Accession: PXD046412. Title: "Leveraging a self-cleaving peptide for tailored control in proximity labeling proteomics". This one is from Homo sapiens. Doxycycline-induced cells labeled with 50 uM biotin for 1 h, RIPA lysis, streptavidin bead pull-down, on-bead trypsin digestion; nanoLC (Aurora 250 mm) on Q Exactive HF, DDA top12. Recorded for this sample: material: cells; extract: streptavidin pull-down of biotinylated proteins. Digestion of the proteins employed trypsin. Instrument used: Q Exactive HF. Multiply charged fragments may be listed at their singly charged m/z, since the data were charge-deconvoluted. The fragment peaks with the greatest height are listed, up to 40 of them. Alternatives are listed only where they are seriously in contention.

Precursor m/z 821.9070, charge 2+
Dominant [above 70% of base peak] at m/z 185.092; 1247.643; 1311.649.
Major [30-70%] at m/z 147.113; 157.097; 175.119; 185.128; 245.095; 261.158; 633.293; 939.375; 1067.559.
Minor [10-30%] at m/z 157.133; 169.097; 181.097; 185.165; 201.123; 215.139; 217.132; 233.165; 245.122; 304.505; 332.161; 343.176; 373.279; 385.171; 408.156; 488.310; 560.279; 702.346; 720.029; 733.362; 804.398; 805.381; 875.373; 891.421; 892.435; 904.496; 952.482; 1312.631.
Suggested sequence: SPFPM[Oxidation]YSETVDLIK
Estimated confidence: confident, 99%
Molecular formula: C75H115N15O24S; Calculated mass: 1641.7960 Da; Intensity explained: 44%; Bonds covered: 7 of 13; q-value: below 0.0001; Taxon: Homo sapiens; Neutral mass: 1641.799 Da; Order not fixed by the main ion series: S1-P2, P4-M5, S7-V10
Explained peaks:
  147.113 y(1)
  373.279 y(3)
  488.310 y(4)
  904.496 y(8)
  1067.559 y(9)
  1311.649 y(11)
  185.092 b(2)
  332.161 b(3)
  1247.643 y(11)-CH4SO
  157.097 a(2)
  408.156 int. PM[Oxidation]Y